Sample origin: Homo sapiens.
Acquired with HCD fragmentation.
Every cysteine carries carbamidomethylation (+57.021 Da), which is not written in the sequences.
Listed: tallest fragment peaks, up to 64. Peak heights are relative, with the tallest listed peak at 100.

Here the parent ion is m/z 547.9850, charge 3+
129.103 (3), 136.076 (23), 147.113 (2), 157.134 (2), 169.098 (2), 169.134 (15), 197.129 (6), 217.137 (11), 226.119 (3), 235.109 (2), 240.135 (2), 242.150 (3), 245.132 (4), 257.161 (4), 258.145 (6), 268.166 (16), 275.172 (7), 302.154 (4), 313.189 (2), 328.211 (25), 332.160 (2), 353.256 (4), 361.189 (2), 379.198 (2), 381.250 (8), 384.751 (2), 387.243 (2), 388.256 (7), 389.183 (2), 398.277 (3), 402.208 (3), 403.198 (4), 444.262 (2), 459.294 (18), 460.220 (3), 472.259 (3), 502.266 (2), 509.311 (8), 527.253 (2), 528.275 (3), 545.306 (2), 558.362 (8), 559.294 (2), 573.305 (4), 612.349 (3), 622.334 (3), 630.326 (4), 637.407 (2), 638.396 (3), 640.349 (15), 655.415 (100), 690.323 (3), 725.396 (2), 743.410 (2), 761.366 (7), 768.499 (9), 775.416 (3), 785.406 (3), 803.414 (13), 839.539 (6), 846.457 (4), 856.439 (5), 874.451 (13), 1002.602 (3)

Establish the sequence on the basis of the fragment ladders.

The precursor ion at m/z 547.9850 carries charge 3+, so its neutral mass is 1640.933 Da.

y ions in order from the C-terminus, measured from water plus a proton (19.018):
y1 147.113: +128.095 = K
y2 275.172: +128.059 = Q
y3 388.256: +113.084 = L/I
y4 459.294: +71.038 = A
y5 558.362: +99.068 = V
y6 655.415: +97.053 = P
y7 768.499: +113.084 = L/I
y8 839.539: +71.040 = A
y9 1002.602: +163.063 = Y
Step from the last y ion to MH+: 639.34 = residues left unassigned

b ladder from the N-terminus, baseline proton = 1.007:
b2 245.132: +244.125 = a mass that would fit F + P, or L/I + M
b3 302.154: +57.022 = G
b5 472.259: +170.105 = a mass that would fit A + V, or G + L/I
b7 640.349: +168.090 = a mass that would fit A + P
b8 803.414: +163.065 = Y
b9 874.451: +71.037 = A

The steps fix [244.125]G[170.105][168.090]YALPVALQK, where a mass stands for residues that they leave open. I and L are not distinguished.

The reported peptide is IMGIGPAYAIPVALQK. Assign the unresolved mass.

244.125 Da is IM, whose residues add up to 244.125.
170.105 Da is IG, whose residues add up to 170.106.
168.090 Da is PA, whose residues add up to 168.090.
Total: 1640.932 Da calculated, 1640.933 Da from the precursor.

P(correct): 99%
What each peak is: 655.415 = y6, 328.211 = y6++, 136.076 = immonium Y, 459.294 = y4, 268.166 = internal IGP, 169.134 = internal PV-CO, 640.349 = b7, 874.451 = b9, 803.414 = b8, 217.137 = a2, 768.499 = y7, 558.362 = y5, 509.311 = internal PVALQ, 381.250 = internal AIPV, 388.256 = y3, 275.172 = y2, 839.539 = y8, 197.129 = internal PV, 258.145 = y2-NH3, 856.439 = b9-H2O, 846.457 = a9, 245.132 = b2, 403.198 = internal PAYA, 257.161 = y2-H2O, 302.154 = b3, 1002.602 = y9, 622.334 = b7-H2O, 785.406 = b8-H2O, 226.119 = internal GPA, 472.259 = b5, 775.416 = a8, 242.150 = internal LQ, 129.103 = y1-H2O, 235.109 = internal AY, 332.160 = internal PAY, 147.113 = y1, 169.098 = internal PA, 313.189 = internal ALQ, 389.183 = internal GPAY, 384.751 = y7++, 444.262 = a5